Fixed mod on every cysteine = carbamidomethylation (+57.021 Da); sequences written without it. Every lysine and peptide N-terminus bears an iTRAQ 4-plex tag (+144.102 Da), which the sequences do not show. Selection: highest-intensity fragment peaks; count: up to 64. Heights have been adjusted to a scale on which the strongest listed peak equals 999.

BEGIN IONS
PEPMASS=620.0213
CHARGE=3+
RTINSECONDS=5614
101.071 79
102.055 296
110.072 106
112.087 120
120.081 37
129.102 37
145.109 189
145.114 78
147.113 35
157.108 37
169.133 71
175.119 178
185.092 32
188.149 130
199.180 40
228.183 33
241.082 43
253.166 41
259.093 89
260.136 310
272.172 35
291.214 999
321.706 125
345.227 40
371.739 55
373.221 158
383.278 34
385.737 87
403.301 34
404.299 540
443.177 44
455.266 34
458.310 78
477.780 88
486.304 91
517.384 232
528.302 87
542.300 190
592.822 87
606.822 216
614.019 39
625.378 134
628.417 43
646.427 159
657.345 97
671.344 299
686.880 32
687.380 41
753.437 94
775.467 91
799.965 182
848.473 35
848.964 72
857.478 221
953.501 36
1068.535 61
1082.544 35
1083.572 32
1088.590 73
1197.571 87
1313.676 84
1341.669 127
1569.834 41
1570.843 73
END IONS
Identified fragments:
291.214 y1
404.299 y2
260.136 b1
671.344 b10 2+
102.055 E immonium
517.384 y3
606.822 b9 2+
542.300 b8 2+
145.109 whole tag
799.965 y12 2+
646.427 y4
373.221 b2
625.378 b4-NH3
1341.669 b10
321.706 b4 2+
112.087 R-NH3 immonium
753.437 b5-NH3
775.467 y5
486.304 b3
259.093 int. EE
477.780 b7 2+
385.737 b5 2+
1313.676 a10
101.071 Q immonium
458.310 a3
1088.590 y8
443.177 int. PSEE
628.417 y4-H2O
241.082 int. EE-H2O
687.380 y10 2+ M+1
345.227 a2
614.019 p-H2O 3+
383.278 int. IIR
686.880 y10 2+
185.092 int. PS
Best candidate: DIIRQPSEEEIIK
Reliability: very high
Elemental formula: C76[13C]6H140N20[15N]2O26
Monoisotopic mass: 1857.0451 Da
Precursor error: -1.6 ppm
Share of listed intensity explained: 74%
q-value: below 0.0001
Source protein: Astrocytic phosphoprotein PEA-15 (Pea15, Q62048)
Position in protein: 110-122
Organism: Mus musculus
Measured neutral mass: 1857.042 Da
Residues whose order the peaks leave open: P6-S7

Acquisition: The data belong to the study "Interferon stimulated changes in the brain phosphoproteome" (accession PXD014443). The sample was obtained from Mus musculus. Enzyme used for proteolysis: trypsin. Spectrometer: Q Exactive.